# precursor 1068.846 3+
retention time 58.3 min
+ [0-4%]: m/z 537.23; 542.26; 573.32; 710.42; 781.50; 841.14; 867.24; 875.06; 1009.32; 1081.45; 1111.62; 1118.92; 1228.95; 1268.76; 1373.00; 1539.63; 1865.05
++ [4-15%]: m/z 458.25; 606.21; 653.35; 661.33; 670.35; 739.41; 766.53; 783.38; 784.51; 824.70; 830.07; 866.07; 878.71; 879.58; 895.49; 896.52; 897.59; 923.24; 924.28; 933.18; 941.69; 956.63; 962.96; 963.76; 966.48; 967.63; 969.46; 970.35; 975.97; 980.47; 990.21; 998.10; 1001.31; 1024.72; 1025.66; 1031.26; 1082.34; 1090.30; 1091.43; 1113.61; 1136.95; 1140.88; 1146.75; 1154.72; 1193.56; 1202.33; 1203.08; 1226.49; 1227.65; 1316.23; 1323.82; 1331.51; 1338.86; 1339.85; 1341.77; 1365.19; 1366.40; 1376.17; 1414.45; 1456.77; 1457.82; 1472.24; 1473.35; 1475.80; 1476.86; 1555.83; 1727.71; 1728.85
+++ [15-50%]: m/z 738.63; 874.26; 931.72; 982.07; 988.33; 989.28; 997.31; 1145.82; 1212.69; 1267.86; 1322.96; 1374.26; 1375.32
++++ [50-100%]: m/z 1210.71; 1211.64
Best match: LFGHSQLLQSDDDVGDHQPFANAHDVLAR with an M+2 precursor (confidence 75%) / LFGHSQLLQSDDDVGDHQ[Deamidated]PFANAHDVLAR with an M+1 precursor (confidence 15%) / LFGHSQLLQSDDDVGDHQPFAN[Deamidated]AHDVLAR with an M+1 precursor (confidence 5%)
Taxon: Mus musculus
Interpreted peaks for the leading candidate:
y4+: 458.25
y5+ +D: 573.32
y6+ +H: 710.42
y7+ +A: 781.50
y8+ +N: 895.49
y9+ +A: 966.48
y10+ +F: 1113.61
y12+ +QP: 1338.86
y13+ +H: 1475.80
y13++: 738.63
y15++ +GD: 824.70
y16++ +V: 874.26
y17++ +D: 931.72
y18++ +D: 989.28
y20++ +SD: 1090.30
b5+: 542.26
b6+ +Q: 670.35
b7+ +L: 783.38
b8+ +L: 896.52
b9+ +Q: 1024.72
b10+ +S: 1111.62
b11+ +D: 1226.49
b12+ +D: 1341.77
b13+ +D: 1456.77
b14+ +V: 1555.83
b16+ +GD: 1727.71
b17+ +H: 1865.05
b17++: 933.18
b18++ +Q: 997.31
b21++ +PFA: 1154.72
y13-H2O+: 1457.82
y16-H2O+: 1728.85
b6-NH3+: 653.35
b8-NH3+: 879.58
y11+ or y22++: 1210.71
b8+ 13C: 897.59
y9+ 13C: 967.63
b9+ 13C: 1025.66
y12+ 13C: 1339.85

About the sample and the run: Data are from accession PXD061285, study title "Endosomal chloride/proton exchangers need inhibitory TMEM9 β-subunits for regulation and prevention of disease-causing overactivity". Sample: Mus musculus. The peptides come from proteins digested with trypsin. The mass spectrometer used was LTQ Orbitrap Elite, with CID as the fragmentation method. The fragment scans are low resolution (about ±0.5 m/z).